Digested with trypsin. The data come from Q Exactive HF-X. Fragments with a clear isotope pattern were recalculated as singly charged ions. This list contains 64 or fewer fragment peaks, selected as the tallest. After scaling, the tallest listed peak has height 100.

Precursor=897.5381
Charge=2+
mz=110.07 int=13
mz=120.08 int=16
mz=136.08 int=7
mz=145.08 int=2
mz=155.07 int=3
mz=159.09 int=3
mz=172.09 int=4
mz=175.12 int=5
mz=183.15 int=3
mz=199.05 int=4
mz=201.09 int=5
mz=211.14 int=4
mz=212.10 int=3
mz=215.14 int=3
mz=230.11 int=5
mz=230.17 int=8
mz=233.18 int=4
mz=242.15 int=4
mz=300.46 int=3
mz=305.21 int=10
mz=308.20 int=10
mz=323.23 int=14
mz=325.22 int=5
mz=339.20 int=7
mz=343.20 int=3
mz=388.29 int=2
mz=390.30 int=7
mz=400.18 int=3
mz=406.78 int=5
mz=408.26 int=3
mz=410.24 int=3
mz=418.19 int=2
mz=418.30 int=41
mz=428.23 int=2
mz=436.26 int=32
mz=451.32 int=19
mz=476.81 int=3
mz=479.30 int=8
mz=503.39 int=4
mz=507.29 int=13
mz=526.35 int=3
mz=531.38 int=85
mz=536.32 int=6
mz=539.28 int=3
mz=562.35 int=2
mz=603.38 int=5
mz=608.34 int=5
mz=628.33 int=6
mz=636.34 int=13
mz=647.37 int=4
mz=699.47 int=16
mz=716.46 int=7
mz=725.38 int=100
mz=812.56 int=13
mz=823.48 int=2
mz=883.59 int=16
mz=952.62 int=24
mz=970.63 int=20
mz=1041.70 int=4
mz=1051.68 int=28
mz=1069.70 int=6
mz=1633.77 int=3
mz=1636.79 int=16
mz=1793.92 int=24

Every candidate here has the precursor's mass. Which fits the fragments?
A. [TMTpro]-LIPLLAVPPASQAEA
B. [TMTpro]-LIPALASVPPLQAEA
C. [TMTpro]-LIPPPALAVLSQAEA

Best fit: B

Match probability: 99%
Ion assignments:
y7: 725.38
b2: 531.38
b1: 418.30
int. PPLQ: 436.26
b8-H2O: 1051.68
b7-H2O: 952.62
b7: 970.63
b6: 883.59
b4: 699.47
int. PPLQAE: 636.34
int. PPLQA: 507.29
b5: 812.56
int. PPL: 308.20
tag ion: 305.21
a1: 390.30
int. PLQ: 339.20
b8: 1069.70
y6: 628.33
y2-H2O: 201.09
int. IP: 211.14
a2: 503.39
int. LQ: 242.15
a8: 1041.70
int. PLQAE: 539.28
int. PLQA: 410.24
int. IP-CO: 183.15
y4-H2O: 400.18
int. ALAS: 343.20
y4: 418.19